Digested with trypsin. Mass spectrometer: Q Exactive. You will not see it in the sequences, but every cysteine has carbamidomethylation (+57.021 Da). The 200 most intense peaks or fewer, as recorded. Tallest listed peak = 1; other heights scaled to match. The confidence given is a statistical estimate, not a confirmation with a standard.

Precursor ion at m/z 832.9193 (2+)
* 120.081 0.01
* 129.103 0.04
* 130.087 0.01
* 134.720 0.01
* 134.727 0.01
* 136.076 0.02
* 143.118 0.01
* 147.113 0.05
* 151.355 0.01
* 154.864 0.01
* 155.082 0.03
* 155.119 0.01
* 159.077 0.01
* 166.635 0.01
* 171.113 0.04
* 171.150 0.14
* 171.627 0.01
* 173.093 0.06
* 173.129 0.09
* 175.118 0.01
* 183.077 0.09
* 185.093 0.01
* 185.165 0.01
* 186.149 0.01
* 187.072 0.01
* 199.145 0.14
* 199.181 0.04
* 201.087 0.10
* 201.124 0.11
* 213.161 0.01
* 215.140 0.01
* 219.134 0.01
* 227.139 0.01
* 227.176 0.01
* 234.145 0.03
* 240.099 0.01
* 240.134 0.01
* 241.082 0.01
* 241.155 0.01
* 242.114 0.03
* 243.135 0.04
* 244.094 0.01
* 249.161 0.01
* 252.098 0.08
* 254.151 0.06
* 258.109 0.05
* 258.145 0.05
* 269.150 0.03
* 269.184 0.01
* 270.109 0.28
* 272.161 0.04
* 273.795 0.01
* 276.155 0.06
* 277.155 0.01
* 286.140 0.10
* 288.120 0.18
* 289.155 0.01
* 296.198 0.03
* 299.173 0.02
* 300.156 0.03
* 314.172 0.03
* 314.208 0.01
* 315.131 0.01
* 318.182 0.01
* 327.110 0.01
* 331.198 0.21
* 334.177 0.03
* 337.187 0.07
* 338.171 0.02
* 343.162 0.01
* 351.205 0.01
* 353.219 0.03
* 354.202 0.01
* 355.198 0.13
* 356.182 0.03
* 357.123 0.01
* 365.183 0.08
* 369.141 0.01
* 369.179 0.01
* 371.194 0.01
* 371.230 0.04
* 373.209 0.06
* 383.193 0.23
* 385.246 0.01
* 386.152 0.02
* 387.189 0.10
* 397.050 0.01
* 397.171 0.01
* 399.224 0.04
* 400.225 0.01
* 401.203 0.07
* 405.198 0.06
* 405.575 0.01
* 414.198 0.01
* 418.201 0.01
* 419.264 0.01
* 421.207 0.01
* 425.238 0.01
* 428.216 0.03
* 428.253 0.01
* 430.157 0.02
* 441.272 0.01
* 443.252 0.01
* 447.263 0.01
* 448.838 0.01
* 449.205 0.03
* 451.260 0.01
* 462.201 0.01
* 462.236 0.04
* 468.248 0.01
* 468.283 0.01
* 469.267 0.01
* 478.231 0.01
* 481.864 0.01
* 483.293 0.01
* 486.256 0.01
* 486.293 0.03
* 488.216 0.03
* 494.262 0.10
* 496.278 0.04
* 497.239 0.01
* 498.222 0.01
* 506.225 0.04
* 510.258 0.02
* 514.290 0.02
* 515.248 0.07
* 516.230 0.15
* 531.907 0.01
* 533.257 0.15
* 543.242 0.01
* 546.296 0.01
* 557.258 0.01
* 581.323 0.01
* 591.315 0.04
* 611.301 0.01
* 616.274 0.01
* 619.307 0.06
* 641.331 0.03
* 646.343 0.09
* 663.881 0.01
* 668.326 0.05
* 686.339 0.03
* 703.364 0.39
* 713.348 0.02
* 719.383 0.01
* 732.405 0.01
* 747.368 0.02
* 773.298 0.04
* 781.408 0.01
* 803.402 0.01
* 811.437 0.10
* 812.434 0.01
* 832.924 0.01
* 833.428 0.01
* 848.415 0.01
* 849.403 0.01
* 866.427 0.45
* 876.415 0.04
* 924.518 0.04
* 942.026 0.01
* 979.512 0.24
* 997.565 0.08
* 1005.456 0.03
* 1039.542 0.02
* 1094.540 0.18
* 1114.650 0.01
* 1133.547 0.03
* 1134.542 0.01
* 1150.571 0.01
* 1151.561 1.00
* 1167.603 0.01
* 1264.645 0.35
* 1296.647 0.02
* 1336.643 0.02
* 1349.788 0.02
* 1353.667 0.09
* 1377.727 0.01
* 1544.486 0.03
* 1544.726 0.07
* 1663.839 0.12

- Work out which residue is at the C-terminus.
  Lysine, written K.

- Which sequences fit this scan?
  {"EASLLGDIYGLQEEK": "90%"}

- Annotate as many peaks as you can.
  129.10 is y1-H2O, 130.09 is y1-NH3, 136.08 is imm(Y), 143.12 is internal-LG-CO, 147.11 is y1, 159.08 is internal-AS, 171.11 is internal-LG, 173.09 is a2, 173.13 is internal-SL-CO, 183.08 is b2-H2O, 199.18 is internal-LL-CO, 201.09 is b2, 201.12 is internal-SL, 227.18 is internal-LL, 240.10 is internal-QE-H2O, 249.16 is internal-IY-CO, 254.15 is internal-ASL-H2O, 258.11 is internal-QE, 258.15 is y2-H2O, 270.11 is b3-H2O, 272.16 is internal-ASL, 276.16 is y2, 277.16 is internal-IY, 286.14 is internal-LGD, 288.12 is b3, 296.20 is internal-SLL-H2O, 299.17 is internal-GLQ, 314.21 is internal-SLL, 334.18 is internal-IYG, 371.19 is internal-LQE, 371.23 is internal-SLLG, 373.21 is a4, 383.19 is b4-H2O, 385.25 is internal-ASLL, 387.19 is y3-H2O, 399.22 is internal-LLGD, 400.23 is internal-LLGD 13C, 401.20 is b4, 405.20 is y3, 428.22 is internal-GLQE, 447.26 is internal-IYGL, 449.21 is internal-GDIY, 462.24 is internal-YGLQ, 486.29 is a5, 496.28 is b5-H2O, 514.29 is b5, 515.25 is y4-H2O, 516.23 is y4-NH3, 533.26 is y4, 646.34 is y5, 668.33 is b7-H2O, 686.34 is b7, 703.36 is y6, 781.41 is b8-H2O, 832.92 is parent++, 848.42 is y7-H2O, 849.40 is y7-NH3, 866.43 is y7, 979.51 is y8, 1094.54 is y9, 1133.55 is y10-H2O, 1134.54 is y10-H2O 13C, 1151.56 is y10, 1264.65 is y11, 1377.73 is y12
Further peaks fit a co-eluting peptide: VVIGEQDLGLFYPSK [z=2] - 199.15 is b2, 234.15 is y2, 331.20 is y3, 494.26 is y4, 641.33 is y5, 811.44 is y7, 924.52 is y8, 1039.54 is y9, 1167.60 is y10, 1296.65 is y11, 1353.67 is y12